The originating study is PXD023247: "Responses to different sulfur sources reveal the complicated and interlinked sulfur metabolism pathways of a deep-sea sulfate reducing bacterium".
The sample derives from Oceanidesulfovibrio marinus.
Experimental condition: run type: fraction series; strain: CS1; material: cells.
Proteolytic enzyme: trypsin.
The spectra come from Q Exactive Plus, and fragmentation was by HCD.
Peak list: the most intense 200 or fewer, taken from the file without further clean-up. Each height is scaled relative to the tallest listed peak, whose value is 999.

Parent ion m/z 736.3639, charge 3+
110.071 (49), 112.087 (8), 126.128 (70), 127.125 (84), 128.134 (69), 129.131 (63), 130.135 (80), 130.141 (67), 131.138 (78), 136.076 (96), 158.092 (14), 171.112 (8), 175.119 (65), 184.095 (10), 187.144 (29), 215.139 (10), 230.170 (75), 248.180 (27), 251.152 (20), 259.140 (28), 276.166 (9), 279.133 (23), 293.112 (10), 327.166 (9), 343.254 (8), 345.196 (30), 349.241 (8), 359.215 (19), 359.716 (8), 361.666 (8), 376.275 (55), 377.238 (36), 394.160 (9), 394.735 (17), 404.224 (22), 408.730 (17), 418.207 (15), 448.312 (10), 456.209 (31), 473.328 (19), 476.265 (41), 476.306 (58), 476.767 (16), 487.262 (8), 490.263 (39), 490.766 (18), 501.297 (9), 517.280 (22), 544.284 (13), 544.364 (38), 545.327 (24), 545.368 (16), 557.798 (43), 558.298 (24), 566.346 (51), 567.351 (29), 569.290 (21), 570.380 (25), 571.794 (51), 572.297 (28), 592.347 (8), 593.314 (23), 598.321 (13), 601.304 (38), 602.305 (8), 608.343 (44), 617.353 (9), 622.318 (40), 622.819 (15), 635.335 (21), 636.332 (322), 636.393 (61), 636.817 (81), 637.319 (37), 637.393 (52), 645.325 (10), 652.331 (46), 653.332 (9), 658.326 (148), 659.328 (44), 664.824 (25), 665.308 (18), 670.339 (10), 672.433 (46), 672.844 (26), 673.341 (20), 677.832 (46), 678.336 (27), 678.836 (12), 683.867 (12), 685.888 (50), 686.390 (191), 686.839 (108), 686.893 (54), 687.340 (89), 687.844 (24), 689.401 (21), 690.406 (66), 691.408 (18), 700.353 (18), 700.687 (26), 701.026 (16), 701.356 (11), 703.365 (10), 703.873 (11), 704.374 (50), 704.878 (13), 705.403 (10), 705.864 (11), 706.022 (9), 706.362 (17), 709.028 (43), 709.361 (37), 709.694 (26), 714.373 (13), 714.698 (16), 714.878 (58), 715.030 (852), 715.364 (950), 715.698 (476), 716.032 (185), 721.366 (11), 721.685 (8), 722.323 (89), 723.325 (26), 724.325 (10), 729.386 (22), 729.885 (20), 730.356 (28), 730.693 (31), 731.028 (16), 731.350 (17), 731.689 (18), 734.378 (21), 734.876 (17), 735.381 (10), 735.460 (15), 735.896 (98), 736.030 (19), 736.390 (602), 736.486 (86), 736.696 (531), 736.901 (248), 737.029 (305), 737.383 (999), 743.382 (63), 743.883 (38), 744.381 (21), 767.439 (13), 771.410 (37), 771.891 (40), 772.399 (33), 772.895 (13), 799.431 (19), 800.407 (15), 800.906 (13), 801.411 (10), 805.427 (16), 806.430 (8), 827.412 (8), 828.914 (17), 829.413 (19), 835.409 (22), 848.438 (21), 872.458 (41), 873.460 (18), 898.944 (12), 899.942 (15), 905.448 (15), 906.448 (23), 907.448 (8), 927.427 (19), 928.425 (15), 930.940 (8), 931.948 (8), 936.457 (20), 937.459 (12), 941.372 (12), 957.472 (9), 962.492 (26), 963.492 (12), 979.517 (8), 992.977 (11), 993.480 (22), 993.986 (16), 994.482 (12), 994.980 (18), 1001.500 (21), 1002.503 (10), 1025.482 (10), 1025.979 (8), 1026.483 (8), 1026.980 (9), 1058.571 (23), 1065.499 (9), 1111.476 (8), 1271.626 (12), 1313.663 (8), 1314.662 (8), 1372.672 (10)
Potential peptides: {"[TMT6plex]-DRPFAYYETLGGGM[Oxidation]GATR": "99%"}
PTMs: a TMT 6/10/11-plex tag on the N-terminus and oxidation on M14
Calculated monoisotopic mass: 2206.0680 Da
Precursor mass error: +0.8 ppm
Bonds covered: 15 of 17
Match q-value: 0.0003
Observed mass: 2206.070 Da
Order taken from the database: P3-A5
Fragment annotation: immonium R-NH3 (112.087), reporter ion (126.128), reporter ion (127.125), reporter ion (128.134), reporter ion (129.131), reporter ion (130.135), reporter ion (130.141), reporter ion (131.138), immonium Y (136.076), y1-NH3 (158.092), y1 (175.119), whole tag (230.170), b2(2+) (251.152), y2-NH3 (259.140), y2 (276.166), b1 (345.196), y8(2+) (361.666), internal YET (394.160), y4 (404.224), b5(2+) (408.730), y9(2+) (418.207), y5-CH4SO (487.262), b6(2+) (490.263), b6(2+) M+1 (490.766), b2 (501.297), y6-CH4SO (544.284), b7(2+) (571.794), b7(2+) M+1 (572.297), y7-CH4SO (601.304), y7-CH4SO M+1 (602.305), y8-CH4SO (658.326), y8-CH4SO M+1 (659.328), y7 (665.308), b9-H2O(2+) (677.832), b9-H2O(2+) M+1 (678.336), b9-H2O(2+) M+2 (678.836), b9(2+) (686.839), b9(2+) M+1 (687.340), b9(2+) M+2 (687.844), precursor-CH4SO(3+) (715.030), precursor-CH4SO(3+) M+1 (715.364), precursor-CH4SO(3+) M+2 (715.698), precursor-CH4SO(3+) M+3 (716.032), y8 (722.323), y8 M+1 (723.325), y8 M+2 (724.325), precursor-H2O(3+) (730.356), precursor-H2O(3+) M+1 (730.693), precursor-H2O(3+) M+2 (731.028), b10-H2O(2+) (734.378), b10-H2O(2+) M+1 (734.876), b10-H2O(2+) M+2 (735.381), b10(2+) (743.382), b10(2+) M+1 (743.883), b10(2+) M+2 (744.381), y9-CH4SO (771.410), b11(2+) (771.891), b11(2+) M+1 (772.399), b11(2+) M+2 (772.895), b5-NH3 (799.431), b12(2+) (800.407), b12(2+) M+1 (800.906), b12(2+) M+2 (801.411), b13(2+) (828.914), b13(2+) M+1 (829.413), y9 (835.409), y10-CH4SO (872.458), y10-CH4SO M+1 (873.460), y17-CH4SO(2+) (899.942), b15(2+) (930.940), y17(2+) (931.948), y10 (936.457), y10 M+1 (937.459), b6-NH3 (962.492), b6-NH3 M+1 (963.492), b6 (979.517), y11-CH4SO (1001.500), y11-CH4SO M+1 (1002.503), y11 (1065.499), b8 (1271.626), b9 (1372.672)